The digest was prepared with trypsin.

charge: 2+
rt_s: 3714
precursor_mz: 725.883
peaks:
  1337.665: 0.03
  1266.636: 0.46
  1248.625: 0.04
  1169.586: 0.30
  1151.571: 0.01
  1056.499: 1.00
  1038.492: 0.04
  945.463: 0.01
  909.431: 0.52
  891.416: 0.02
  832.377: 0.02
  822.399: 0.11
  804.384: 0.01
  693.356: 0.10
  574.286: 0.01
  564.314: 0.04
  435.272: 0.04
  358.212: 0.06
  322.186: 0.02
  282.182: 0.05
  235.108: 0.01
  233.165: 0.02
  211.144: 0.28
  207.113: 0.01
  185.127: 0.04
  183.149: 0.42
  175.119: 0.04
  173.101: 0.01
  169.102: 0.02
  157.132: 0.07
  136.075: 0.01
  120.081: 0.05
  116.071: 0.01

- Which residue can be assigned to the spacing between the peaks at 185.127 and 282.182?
  Between the peaks lies a gap of 97.055, matching proline (P), for which the residue mass is 97.053.

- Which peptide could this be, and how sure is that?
  LAPLFSEEELFR
Estimated confidence: 0.99
Close rivals: nothing close

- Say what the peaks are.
  175.12: y1+
322.19: y2+
435.27: y3+
564.31: y4+
693.36: y5+
822.40: y6+
909.43: y7+
1056.50: y8+
1169.59: y9+
1266.64: y10+
1337.67: y11+
185.13: b2+
282.18: b3+
804.38: y6-H2O+
891.42: y7-H2O+
1038.49: y8-H2O+
1151.57: y9-H2O+
1248.63: y10-H2O+
157.13: a2+
183.15: int(PL-CO)
207.11: int(FS-CO)
211.14: int(PL)
235.11: int(FS)
358.21: int(PLF)
574.29: int(PLFSE)
120.08: imm. F

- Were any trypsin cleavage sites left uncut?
  Missed sites: 0.

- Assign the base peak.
  That peak, m/z 1056.499, is y8+: the last 8 residues (FSEEELFR), charge 1+.

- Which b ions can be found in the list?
  b2 and b3.